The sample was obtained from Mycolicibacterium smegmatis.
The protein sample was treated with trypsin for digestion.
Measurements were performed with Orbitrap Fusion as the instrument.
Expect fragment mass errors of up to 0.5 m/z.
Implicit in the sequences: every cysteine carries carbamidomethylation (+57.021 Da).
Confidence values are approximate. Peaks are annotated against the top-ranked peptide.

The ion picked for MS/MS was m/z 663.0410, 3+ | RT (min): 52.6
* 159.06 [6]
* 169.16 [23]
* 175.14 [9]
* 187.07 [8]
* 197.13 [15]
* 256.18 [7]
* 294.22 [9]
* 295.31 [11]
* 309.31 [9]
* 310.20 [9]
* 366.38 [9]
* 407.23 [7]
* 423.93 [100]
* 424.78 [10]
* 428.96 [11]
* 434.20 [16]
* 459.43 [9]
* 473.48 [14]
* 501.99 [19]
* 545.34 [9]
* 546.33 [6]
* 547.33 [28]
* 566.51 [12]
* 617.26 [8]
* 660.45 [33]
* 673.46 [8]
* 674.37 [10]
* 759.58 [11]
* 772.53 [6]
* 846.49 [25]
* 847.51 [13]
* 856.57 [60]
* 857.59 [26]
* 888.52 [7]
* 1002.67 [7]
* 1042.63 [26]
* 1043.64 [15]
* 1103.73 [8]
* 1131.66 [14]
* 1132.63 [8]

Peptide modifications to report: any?
The answer is no.

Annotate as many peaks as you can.
y1 +R (175.14) | y4 +TTG (434.20) | y5 +I (547.33) | y6 +L (660.45) | y7 +V (759.58) | y8 +P (856.57) | y8^2 (428.96) | y10 +GE (1042.63) | b2 +HR (294.22) | b3 +I (407.23) | b5^2 +PL (309.31) | b6^2 +N (366.38) | b7 +D (846.49) | b7^2 (423.93) | b8^2 +V (473.48) | b9 +G (1002.67) | b9^2 (501.99) | b10 +E (1131.66) | b10^2 (566.51) | y8 iso1 (857.59) | y10 iso1 (1043.64) | b10 iso1 (1132.63)

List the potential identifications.
HRIPLNDVGEPVLITTGR
Certainty: 0.99

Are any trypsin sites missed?
Yes, 1; the enzyme did not cut after R2.

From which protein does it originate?
Precorrin-6A synthase (Deacetylating) (cobF, A0R3P7), residues 150 to 167.

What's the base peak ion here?
It is b7^2 at m/z 423.93: the first 7 residues (HRIPLND), charge 2+.

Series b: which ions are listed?
b2, b3, b5, b6, b7, b8, b9 and b10.